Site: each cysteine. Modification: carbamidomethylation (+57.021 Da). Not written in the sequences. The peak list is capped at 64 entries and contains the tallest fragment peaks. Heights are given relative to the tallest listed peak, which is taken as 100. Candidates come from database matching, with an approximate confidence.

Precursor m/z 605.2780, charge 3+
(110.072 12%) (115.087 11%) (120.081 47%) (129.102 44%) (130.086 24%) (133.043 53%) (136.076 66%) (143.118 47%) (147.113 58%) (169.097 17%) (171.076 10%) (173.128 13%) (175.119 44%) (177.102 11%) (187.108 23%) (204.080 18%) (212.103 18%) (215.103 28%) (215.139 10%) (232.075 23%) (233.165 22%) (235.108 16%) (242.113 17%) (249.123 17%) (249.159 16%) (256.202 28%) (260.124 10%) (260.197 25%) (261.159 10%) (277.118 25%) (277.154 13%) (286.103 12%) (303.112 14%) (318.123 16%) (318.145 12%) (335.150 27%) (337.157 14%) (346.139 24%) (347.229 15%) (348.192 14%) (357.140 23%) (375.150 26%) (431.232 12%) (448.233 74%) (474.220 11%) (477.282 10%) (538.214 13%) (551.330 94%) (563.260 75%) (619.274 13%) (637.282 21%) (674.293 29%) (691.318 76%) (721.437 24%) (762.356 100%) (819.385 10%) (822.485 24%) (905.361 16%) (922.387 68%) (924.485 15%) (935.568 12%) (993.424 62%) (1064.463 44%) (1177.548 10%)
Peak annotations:
- y1 +R, 175.119
- y2 +C, 335.150
- y3 +L, 448.233
- y4 +D, 563.260
- y5 +Q, 691.318
- y6 +A, 762.356
- y7 +C, 922.387
- y8 +A, 993.424
- y9 +A, 1064.463
- y10 +L, 1177.548
- b2 +VD, 215.103
- b5 +STA, 474.220
- b6 +Y, 637.282
- y2-NH3, 318.123
- y5-NH3, 674.293
- y5-H2O^2, 337.157
- y7-NH3, 905.361
- b6-H2O, 619.274
- a2, 187.108
- internal AC-CO, 204.080
- internal AC, 232.075
- internal AY, 235.108
- internal STA-H2O, 242.113
- internal YL-CO, 249.159
- internal STA, 260.124
- internal YL, 277.154
- internal AAC, 303.112
- internal AYL, 348.192
- internal DSTA, 375.150
- immonium C(cam), 133.043
- immonium Y, 136.076
Best candidate: VDSTAYLAACAQDLCR
Confidence: near certain
PTMs: only the fixed ones
Chemical formula: C74H120N22O27S2
Monoisotopic mass: 1812.8135 Da
Share of listed intensity explained: 58%
Neutral mass: 1812.812 Da
Peptide ends: one end was not made by the enzyme

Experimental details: Organism of origin: Homo sapiens. Sample details: material: sputum. Digestion protease: trypsin. These spectra were measured on Q Exactive HF.